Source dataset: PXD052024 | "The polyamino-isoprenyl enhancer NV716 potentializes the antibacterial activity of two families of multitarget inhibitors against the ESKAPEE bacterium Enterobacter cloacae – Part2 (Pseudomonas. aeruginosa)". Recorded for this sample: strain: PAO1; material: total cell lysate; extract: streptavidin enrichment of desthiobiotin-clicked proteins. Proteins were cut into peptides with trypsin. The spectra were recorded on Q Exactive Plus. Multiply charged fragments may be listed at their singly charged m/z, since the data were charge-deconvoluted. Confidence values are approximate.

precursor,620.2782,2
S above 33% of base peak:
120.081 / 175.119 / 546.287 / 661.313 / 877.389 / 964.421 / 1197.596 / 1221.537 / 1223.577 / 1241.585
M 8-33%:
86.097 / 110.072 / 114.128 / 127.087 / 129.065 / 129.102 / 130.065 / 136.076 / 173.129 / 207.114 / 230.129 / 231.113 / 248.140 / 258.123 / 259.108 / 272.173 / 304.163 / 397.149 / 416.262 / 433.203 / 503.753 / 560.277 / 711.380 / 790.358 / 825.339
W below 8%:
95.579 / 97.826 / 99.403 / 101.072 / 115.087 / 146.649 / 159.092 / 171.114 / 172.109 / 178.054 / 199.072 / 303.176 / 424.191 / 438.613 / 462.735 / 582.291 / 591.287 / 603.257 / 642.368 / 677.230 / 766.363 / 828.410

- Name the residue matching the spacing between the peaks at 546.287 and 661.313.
  The difference is 115.026, which corresponds to aspartate (D), residue mass 115.027.

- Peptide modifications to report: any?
  The answer is no.

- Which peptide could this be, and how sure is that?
  QFSSEDLEER
Estimated probability: 99%

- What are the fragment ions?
    86.097 imm. L/I
  101.072 a1
  120.081 imm. F
  175.119 y1
  248.140 a2
  258.123 b2-H2O
  259.108 b2-NH3
  304.163 y2
  433.203 y3
  546.287 y4
  661.313 y5
  790.358 y6
  877.389 y7
  964.421 y8

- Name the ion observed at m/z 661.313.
  The ion observed at m/z 661.313 is y5. It represents the last 5 residues (DLEER), charge 1+.